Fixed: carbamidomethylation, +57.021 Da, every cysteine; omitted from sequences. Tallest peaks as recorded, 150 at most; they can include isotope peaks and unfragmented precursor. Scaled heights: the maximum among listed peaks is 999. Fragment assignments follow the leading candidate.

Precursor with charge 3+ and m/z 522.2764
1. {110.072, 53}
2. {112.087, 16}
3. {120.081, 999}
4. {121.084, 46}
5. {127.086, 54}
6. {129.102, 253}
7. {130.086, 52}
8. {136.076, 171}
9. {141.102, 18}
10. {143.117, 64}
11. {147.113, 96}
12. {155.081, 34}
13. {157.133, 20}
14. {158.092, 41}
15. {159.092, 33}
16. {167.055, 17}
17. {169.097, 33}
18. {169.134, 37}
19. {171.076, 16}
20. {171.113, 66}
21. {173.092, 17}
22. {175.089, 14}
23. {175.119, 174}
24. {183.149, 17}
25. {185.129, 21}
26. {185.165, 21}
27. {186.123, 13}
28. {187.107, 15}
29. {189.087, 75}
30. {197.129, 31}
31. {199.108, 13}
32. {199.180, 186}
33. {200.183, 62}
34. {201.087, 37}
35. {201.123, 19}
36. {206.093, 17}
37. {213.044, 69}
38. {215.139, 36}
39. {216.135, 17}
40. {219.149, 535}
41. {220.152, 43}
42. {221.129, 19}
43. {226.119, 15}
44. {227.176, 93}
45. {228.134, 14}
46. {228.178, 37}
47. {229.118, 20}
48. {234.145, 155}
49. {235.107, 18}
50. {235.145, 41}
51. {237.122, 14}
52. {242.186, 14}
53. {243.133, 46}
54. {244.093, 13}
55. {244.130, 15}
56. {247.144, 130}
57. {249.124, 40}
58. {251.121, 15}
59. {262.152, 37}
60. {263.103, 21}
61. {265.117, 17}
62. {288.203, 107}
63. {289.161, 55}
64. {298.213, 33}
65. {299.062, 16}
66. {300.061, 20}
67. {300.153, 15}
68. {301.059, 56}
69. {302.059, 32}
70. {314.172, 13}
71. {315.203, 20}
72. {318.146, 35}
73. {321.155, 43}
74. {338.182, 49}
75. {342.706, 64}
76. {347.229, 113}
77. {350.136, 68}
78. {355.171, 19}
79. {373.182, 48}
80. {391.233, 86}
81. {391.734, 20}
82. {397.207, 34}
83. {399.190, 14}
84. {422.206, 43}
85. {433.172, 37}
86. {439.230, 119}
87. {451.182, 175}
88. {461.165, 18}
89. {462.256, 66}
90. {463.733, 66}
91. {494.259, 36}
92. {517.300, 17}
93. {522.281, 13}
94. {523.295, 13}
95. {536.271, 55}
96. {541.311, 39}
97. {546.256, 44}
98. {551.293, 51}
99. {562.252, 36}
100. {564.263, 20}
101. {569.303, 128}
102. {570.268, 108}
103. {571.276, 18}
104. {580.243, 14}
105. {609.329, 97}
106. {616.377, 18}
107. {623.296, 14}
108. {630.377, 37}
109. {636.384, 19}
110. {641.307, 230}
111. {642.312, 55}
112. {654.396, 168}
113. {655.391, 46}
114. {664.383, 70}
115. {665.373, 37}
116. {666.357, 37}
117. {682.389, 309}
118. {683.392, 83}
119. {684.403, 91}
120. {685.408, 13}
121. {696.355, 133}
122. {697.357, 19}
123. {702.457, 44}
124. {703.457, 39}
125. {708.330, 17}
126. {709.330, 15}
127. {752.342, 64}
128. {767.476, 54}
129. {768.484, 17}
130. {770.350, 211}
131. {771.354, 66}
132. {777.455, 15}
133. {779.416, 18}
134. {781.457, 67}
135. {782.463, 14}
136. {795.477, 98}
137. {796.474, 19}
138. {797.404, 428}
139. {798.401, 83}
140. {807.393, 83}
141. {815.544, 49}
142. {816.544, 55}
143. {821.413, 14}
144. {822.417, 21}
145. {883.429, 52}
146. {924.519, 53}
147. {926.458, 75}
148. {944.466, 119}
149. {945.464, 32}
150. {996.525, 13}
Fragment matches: 112.087 is R-NH3 immonium | 136.076 is Y immonium | 158.092 is y1-NH3 | 175.119 is y1 | 189.087 is a2 | 314.172 is internal-IEA | 321.155 is y5^2 | 338.182 is y2 | 355.171 is b3-H2O | 373.182 is b3 | 422.206 is y3-NH3 | 433.172 is internal-EAMT | 439.230 is y3 | 541.311 is a5 | 551.293 is b5-H2O | 569.303 is b5 | 570.268 is y4 | 571.276 is y4 isotope | 623.296 is y5-H2O | 641.307 is y5 | 642.312 is y5 isotope | 654.396 is a6 | 664.383 is b6-H2O | 666.357 is y11-NH3^2 | 682.389 is b6 | 683.392 is b6 isotope | 752.342 is y6-H2O | 767.476 is a7 | 768.484 is a7 isotope | 770.350 is y6 | 771.354 is y6 isotope | 777.455 is b7-H2O | 795.477 is b7 | 796.474 is b7 isotope | 883.429 is y7 | 924.519 is b8 | 996.525 is y8
Ranking:
  ESRPVLIEAMTYR | secure
Elemental formula: C68H113N19O21S | Error: -0.3 ppm | Intensity explained: 29% | Backbone bonds with an ion: 9 of 12 | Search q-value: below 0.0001 | Source protein: 2-oxoisovalerate dehydrogenase subunit alpha (DPMN_093686, A0A9D4R254) | Position in protein: 317-329 | Organism: Dreissena polymorpha | Neutral mass: 1563.807 Da
Likely interfering peptide: VFTSFDISK/2 at m/z 522.27, with 147.113 is y1 | 234.145 is y2 | 247.144 is b2 | 347.229 is y3 | 462.256 is y4 | 696.355 is y6 | 797.404 is y7 | 944.466 is y8

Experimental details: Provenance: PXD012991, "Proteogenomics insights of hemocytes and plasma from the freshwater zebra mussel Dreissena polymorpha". The analysed material came from Dreissena polymorpha. The protease used was trypsin. Spectra were acquired on Q Exactive.